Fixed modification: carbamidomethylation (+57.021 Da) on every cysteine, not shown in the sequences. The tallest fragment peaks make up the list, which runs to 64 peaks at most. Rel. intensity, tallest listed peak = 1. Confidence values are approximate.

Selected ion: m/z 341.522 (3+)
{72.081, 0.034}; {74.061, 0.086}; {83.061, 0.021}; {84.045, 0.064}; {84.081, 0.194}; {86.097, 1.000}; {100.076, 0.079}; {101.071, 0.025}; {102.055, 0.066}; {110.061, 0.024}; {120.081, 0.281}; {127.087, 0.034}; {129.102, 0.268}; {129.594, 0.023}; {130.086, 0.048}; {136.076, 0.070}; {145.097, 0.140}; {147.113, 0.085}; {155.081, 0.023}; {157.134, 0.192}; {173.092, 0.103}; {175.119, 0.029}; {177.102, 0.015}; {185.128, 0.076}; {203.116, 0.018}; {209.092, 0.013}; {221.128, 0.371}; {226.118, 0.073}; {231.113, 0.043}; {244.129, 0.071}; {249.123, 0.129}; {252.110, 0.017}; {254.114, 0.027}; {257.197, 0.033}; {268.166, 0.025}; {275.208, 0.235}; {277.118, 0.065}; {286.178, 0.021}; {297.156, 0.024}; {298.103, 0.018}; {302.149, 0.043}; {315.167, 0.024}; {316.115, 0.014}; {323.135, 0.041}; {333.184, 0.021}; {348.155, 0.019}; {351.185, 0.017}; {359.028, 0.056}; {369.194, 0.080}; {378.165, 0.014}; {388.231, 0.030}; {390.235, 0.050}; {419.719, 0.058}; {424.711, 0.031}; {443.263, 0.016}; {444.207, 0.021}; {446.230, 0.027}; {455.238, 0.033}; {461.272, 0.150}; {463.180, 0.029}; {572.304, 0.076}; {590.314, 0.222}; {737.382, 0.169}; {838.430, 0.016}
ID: LATFEADKK - almost certain
Mods: none
Elemental formula: C46H75N11O15
Calculated monoisotopic mass: 1021.5444 Da
Protein: Putative lipoprotein (PBR_1093, D8E004)
Position in protein: 192-200
Species: Segatella baroniae
Annotated peaks:
74.06 → y1^2
84.05 → Imm-E-H2O
84.08 → Imm-K-NH3
86.10 → Imm-L/I
102.06 → Imm-E
120.08 → Imm-F
129.10 → y1-H2O
129.59 → y2-NH3^2
130.09 → y1-NH3
145.10 → int. AT-CO
147.11 → y1
155.08 → int. AT-H2O
157.13 → a2
173.09 → int. AT
185.13 → b2
221.13 → int. TF-CO
231.11 → int. TF-H2O
244.13 → int. DK
249.12 → int. TF
257.20 → y2-H2O
268.17 → b3-H2O
275.21 → y2
277.12 → int. FE
286.18 → b3
298.10 → int. EAD-H2O
315.17 → int. ADK
316.12 → int. EAD
348.16 → int. FEA
369.19 → y6^2
378.17 → int. TFE
390.24 → y3
419.72 → y7^2
443.26 → y4-H2O
444.21 → int. EADK
446.23 → y8-H2O^2
455.24 → y8^2
461.27 → y4
463.18 → int. FEAD
572.30 → y5-H2O
590.31 → y5
737.38 → y6
838.43 → y7

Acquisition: The sample under study is from Segatella baroniae B14. Protein extraction, SDS-PAGE, in-gel tryptic digest, STAGE tips; nano-LC (C18, 110 min gradient) on Q Exactive HF-X, label-free quantification with MaxQuant. The sample: strain: B14; material: cells; medium: M2-B. enzyme=trypsin. Ions fragmented via HCD.